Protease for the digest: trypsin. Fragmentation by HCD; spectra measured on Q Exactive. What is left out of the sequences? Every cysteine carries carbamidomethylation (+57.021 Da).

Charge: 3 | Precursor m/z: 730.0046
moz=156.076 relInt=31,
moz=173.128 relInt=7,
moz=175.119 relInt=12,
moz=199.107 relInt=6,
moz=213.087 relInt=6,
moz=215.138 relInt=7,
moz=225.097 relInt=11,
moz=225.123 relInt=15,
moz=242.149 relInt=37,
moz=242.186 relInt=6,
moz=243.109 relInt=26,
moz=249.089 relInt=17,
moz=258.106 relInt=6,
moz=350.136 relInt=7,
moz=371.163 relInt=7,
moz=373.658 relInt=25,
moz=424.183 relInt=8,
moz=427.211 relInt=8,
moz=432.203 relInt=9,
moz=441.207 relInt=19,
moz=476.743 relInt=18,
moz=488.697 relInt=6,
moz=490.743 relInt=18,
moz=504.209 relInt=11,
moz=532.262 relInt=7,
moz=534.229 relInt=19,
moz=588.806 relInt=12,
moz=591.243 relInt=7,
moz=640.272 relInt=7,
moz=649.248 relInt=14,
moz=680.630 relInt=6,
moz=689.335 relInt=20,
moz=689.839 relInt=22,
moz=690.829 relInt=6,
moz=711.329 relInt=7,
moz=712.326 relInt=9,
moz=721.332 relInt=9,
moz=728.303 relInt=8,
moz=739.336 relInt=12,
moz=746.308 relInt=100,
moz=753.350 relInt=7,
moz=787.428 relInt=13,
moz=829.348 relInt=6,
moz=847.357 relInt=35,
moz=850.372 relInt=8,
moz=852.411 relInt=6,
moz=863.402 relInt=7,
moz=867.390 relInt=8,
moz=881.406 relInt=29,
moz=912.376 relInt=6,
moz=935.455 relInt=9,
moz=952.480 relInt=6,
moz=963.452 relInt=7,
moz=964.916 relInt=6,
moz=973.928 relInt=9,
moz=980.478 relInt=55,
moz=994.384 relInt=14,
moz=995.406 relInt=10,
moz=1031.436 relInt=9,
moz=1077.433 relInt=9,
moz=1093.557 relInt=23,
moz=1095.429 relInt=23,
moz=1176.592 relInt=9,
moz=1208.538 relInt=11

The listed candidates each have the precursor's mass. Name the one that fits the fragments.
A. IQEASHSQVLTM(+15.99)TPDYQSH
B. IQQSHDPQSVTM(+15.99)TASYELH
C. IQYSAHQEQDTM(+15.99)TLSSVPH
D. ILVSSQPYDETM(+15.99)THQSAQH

IQEASHSQVLTM(+15.99)TPDYQSH, listed as A.

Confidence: confident, 99%
Annotated peaks: 156.08 [y1]; 199.11 [internal TP]; 213.09 [internal PD]; 215.14 [internal LT]; 225.10 [y2-H2O]; 225.12 [b2-NH3]; 242.15 [b2]; 243.11 [y2]; 249.09 [internal TM(+15.99)]; 258.11 [internal QE]; 350.14 [internal TM(+15.99)T]; 371.16 [y3]; 373.66 [y6^2+]; 424.18 [y7^2+]; 432.20 [b8-H2O^2+]; 441.21 [b8^2+]; 488.70 [y8-H2O^2+]; 490.74 [b9^2+]; 504.21 [internal PDYQ]; 534.23 [y4]; 588.81 [b11-H2O^2+]; 591.24 [internal PDYQS]; 649.25 [y5]; 728.30 [y6-H2O]; 746.31 [y6]; 753.35 [b7]; 829.35 [y7-H2O]; 847.36 [y7]; 863.40 [b8-H2O]; 881.41 [b8]; 952.48 [a9]; 963.45 [b9-NH3]; 964.92 [y17-H2O^2+]; 973.93 [y17^2+]; 980.48 [b9]; 994.38 [y8]; 1031.44 [y9-CH4SO]; 1077.43 [y9-H2O]; 1093.56 [b10]; 1095.43 [y9]; 1176.59 [b11-H2O]